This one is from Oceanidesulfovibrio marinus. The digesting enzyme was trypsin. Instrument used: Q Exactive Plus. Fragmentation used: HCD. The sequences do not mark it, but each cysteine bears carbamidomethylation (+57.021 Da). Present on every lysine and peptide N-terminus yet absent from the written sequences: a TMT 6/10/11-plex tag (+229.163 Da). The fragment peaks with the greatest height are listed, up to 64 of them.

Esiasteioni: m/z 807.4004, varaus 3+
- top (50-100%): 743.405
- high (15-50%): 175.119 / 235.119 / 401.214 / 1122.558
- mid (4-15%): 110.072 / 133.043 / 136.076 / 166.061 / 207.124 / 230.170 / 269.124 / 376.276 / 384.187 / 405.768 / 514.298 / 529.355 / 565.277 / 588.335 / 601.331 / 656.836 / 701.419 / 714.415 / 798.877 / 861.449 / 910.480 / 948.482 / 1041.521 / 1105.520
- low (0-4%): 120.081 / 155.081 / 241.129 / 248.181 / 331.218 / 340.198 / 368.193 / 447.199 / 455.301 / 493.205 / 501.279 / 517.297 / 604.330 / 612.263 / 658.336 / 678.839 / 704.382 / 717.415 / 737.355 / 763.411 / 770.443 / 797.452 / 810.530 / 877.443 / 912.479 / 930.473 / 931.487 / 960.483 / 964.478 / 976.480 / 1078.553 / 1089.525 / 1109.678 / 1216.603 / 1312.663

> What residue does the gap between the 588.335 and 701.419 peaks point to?
Observed difference: 113.084. Matching residue: leucine or isoleucine (L/I). Residue mass: 113.084.

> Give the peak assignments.
175.119 → y1+
401.214 → y3+
514.298 → y4+
601.331 → y5+
714.415 → y6+
976.480 → y8+
1105.520 → y9+
331.218 → b1+
517.297 → b2+
588.335 → b3+
701.419 → b4+
861.449 → b5+
948.482 → b6+
1216.603 → b9+
384.187 → y3-NH3+
797.452 → y7-CH4SO+
912.479 → y8-CH4SO+
1041.521 → y9-CH4SO+
930.473 → b6-H2O+
269.124 → PGN internal
368.193 → PGNV internal
612.263 → PGNVED internal
133.043 → imm C(cam)
230.170 → tag ion

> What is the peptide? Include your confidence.
TWAICSPGNVEDM(ox)LSLPER, 99%